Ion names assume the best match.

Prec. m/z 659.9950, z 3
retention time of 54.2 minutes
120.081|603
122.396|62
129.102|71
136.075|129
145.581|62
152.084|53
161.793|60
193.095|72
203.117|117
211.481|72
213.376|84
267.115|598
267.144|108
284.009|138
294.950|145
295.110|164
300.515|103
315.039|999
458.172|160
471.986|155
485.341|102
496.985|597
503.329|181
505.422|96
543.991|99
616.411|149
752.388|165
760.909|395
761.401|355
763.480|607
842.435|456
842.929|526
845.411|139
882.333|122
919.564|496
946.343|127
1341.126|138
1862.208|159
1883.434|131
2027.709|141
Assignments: 503.329 y4, 616.411 y5 +L, 763.480 y6 +F, 919.564 y8 +GV, 760.909 y14(2+), 842.435 y15(2+) +Y, 295.110 b2 +M(ox)F, 458.172 b3 +Y, 752.388 y14-17(2+), 267.115 a2, 120.081 Imm-F, 136.075 Imm-Y, 842.929 y15(2+) isotope
Putative peptide: M(ox)FYGNSDDIGVFLSKRI
Probability: 0.90
Modifications: oxidation on M1
Formula: C89H136N22O27S
Calculated monoisotopic mass: 1976.9666 Da
Protein match: Recombining binding protein suppressor of hairless (RBPJ, Q06330)
Location: 145-161
Organism: Homo sapiens
Order not fixed by the main ion series: M1-F2, G4-I9, G10-V11, S14-I17

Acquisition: Sampled organism(s): Homo sapiens. Fragmentation: HCD.